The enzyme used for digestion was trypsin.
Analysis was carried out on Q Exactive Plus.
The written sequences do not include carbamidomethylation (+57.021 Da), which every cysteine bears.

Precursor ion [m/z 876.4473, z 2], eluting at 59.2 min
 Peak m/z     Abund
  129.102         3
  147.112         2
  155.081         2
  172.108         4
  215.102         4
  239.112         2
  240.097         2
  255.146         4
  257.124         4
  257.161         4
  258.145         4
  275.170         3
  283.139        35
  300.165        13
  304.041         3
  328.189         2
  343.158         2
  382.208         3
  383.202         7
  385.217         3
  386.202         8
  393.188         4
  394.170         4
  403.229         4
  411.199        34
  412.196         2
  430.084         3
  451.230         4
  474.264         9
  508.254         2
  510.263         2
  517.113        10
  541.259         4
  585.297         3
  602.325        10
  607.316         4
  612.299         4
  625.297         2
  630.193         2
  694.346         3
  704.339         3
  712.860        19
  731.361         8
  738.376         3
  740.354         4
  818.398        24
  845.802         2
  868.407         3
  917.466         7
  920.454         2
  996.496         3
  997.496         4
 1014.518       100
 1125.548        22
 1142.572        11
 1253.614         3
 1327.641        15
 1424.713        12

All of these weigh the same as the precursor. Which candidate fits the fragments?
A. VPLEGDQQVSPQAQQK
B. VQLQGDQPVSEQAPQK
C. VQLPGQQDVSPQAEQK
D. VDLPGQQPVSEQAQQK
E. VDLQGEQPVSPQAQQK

D, sequence VDLPGQQPVSEQAQQK.

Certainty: almost certain
Ion assignments:
129.102 → y1-H2O
147.112 → y1
155.081 → PG internal
215.102 → b2
257.124 → QQ internal
257.161 → y2-H2O
258.145 → y2-NH3
275.170 → y2
283.139 → PGQ internal
328.189 → b3
385.217 → y3-H2O
386.202 → y3-NH3
403.229 → y3
411.199 → PGQQ internal
474.264 → y4
508.254 → PGQQP internal
541.259 → PVSEQ internal
585.297 → y5-NH3
602.325 → y5
607.316 → PGQQPV internal
612.299 → PVSEQA internal
704.339 → y13-NH3++
712.860 → y13++
731.361 → y6
738.376 → b7
818.398 → y7
917.466 → y8
997.496 → y9-NH3
1014.518 → y9
1125.548 → y10-NH3
1142.572 → y10
1253.614 → y11-NH3
1424.713 → y13